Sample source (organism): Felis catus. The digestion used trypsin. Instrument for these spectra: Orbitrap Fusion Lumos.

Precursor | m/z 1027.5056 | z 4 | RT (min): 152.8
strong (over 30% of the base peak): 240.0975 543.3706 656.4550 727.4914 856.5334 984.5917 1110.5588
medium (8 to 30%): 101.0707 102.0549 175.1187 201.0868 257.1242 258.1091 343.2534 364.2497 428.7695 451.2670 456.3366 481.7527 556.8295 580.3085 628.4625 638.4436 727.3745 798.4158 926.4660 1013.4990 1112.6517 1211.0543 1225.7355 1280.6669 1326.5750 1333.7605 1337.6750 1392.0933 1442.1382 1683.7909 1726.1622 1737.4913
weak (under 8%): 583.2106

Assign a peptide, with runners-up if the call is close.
{"[TMT6plex]-LLSLAEQQLVDC[Carbamidomethyl]AQNFNNHGC[Carbamidomethyl]QGGLPSQAFEYIR": "99%"}

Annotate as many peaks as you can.
m/z 101.0707: imm(Q)
m/z 102.0549: imm(E)
m/z 175.1187: y1
m/z 201.0868: internal-AE
m/z 240.0975: internal-EQ-H2O
m/z 257.1242: internal-QQ
m/z 258.1091: internal-EQ
m/z 343.2534: b1
m/z 451.2670: y3
m/z 456.3366: b2
m/z 543.3706: b3
m/z 580.3085: y4
m/z 628.4625: a4
m/z 638.4436: b4-H2O
m/z 656.4550: b4
m/z 727.3745: y5
m/z 727.4914: b5
m/z 798.4158: y6
m/z 856.5334: b6
m/z 926.4660: y7
m/z 984.5917: b7
m/z 1013.4990: y8
m/z 1110.5588: y9
m/z 1112.6517: b8
m/z 1225.7355: b9
m/z 1280.6669: y11
m/z 1337.6750: y12
m/z 1392.0933: y24(2+)

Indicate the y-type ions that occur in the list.
y1, y3, y4, y5, y6, y7, y8, y9, y11, y12 and y24.